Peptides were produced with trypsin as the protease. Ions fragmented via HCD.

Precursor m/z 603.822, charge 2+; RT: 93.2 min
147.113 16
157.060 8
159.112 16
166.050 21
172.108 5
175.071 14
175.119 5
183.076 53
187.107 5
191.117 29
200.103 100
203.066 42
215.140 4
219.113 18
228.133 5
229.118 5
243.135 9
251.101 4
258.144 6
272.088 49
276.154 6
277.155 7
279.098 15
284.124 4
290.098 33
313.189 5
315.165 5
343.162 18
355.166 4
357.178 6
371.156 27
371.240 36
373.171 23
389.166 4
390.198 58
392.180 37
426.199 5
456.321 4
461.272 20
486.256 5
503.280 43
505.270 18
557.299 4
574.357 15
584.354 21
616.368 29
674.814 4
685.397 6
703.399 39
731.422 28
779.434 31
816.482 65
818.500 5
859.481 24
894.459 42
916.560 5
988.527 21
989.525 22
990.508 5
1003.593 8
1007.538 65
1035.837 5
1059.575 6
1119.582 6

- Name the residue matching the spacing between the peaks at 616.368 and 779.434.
  A difference of 163.066 is observed; it matches tyrosine (Y), residue mass 163.063.

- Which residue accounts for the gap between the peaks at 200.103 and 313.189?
  Gap of 113.086 observed, consistent with residue mass 113.084 for leucine or isoleucine (L/I).

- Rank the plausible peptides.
  AQLDYLINEK
Probability correct: 99%
Competing matches: none close

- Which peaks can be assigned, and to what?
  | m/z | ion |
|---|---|
| 200.103 | b2 |
| 1007.538 | y8 |
| 390.198 | y3 |
| 183.076 | b2-NH3 |
| 503.280 | y4 |
| 894.459 | y7 |
| 392.180 | int. LDY |
| 779.434 | y6 |
| 616.368 | y5 |
| 373.171 | y3-NH3 |
| 989.525 | y8-H2O |
| 147.113 | y1 |
| 279.098 | int. DY |
| 277.155 | int. YL |
| 276.154 | y2 |
| 357.178 | int. QLD |
| 258.144 | y2-H2O |
| 228.133 | int. IN |
| 486.256 | y4-NH3 |
| 990.508 | y8-NH3 |
| 229.118 | int. LD |
| 172.108 | a2 |
| 313.189 | b3 |
| 251.101 | int. DY-CO |

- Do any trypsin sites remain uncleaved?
  No missed sites.

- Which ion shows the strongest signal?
  m/z: 200.103 | Ion: b2 | Description: the first 2 residues (AQ), charge 1+